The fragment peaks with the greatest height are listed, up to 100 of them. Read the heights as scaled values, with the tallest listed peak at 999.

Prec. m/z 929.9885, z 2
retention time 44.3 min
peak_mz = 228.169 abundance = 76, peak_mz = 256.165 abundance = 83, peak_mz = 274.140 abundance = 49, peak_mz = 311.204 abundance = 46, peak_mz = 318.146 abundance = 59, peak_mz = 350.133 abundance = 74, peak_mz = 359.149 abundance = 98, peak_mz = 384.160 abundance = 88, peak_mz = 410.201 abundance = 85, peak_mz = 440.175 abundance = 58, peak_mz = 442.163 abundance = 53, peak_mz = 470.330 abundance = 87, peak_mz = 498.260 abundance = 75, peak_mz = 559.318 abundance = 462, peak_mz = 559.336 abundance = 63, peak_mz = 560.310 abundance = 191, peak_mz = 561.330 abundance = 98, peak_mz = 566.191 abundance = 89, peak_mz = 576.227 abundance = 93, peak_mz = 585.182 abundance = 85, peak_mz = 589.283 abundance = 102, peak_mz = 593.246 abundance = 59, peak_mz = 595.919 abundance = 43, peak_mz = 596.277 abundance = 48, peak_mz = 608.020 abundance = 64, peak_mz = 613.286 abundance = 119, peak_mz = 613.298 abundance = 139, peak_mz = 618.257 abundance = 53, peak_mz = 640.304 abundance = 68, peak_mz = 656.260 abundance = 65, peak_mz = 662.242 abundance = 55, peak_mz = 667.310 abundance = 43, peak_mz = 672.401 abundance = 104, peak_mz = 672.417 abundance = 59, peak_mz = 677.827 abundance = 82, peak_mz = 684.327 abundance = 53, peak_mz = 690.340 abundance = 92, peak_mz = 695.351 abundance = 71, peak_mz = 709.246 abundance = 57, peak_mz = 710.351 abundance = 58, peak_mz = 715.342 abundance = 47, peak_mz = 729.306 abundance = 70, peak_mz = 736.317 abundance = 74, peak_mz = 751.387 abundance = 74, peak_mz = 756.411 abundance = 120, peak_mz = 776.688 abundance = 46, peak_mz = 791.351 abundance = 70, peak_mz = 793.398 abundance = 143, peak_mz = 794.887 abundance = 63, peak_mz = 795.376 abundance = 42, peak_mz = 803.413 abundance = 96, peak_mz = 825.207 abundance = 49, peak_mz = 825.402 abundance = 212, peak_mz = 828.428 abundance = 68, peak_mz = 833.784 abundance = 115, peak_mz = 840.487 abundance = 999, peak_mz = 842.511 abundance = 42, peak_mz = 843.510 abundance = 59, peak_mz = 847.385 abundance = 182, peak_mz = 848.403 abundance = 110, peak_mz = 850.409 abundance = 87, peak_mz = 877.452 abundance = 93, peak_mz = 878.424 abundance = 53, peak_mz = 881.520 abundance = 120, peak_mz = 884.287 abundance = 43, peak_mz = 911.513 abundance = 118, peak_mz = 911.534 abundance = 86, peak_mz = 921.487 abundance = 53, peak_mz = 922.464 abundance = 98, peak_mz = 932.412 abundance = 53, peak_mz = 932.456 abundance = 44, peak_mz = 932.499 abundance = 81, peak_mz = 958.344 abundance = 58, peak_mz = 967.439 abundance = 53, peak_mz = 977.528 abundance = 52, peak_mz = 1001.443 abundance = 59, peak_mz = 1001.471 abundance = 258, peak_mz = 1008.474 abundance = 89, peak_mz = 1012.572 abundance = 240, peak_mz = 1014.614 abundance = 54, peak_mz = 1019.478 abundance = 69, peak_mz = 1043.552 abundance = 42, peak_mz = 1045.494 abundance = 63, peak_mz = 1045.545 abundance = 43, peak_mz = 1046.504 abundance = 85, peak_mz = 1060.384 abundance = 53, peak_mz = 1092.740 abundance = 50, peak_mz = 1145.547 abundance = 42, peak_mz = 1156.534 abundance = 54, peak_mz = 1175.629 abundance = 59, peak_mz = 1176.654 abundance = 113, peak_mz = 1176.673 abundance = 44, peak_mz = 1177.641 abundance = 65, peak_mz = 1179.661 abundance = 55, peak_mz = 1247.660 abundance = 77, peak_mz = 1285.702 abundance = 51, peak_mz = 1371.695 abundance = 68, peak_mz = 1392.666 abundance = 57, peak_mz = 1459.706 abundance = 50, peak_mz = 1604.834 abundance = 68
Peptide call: [+57.0215]-VVQNDAYTAPALPSSIR (prob. 70%); something else (prob. 30%)
Neutral mass: 1857.962 Da
Identified fragments:
m/z 840.49: y8
m/z 559.32: y5
m/z 1001.47: b9-H2O
m/z 1012.57: y10
m/z 847.39: b7
m/z 793.40: y15-H2O^2
m/z 613.30: b5
m/z 672.40: y6
m/z 911.53: y9
m/z 256.17: b2
m/z 228.17: a2
m/z 498.26: b4
m/z 350.13: int DAY
m/z 1019.48: b9
m/z 1175.63: y11
m/z 921.49: prec-NH3^2
m/z 684.33: b6
m/z 596.28: b5-NH3
m/z 667.31: b6-NH3

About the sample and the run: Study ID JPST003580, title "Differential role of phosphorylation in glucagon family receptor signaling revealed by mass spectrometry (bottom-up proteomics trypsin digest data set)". The sample was sourced from Homo sapiens. Conditions of this sample: strain: FreeStyle 293-F; material: cells; treatment: glucagon (1-29); dose: 1 µM; time: 10 min. Protease: trypsin.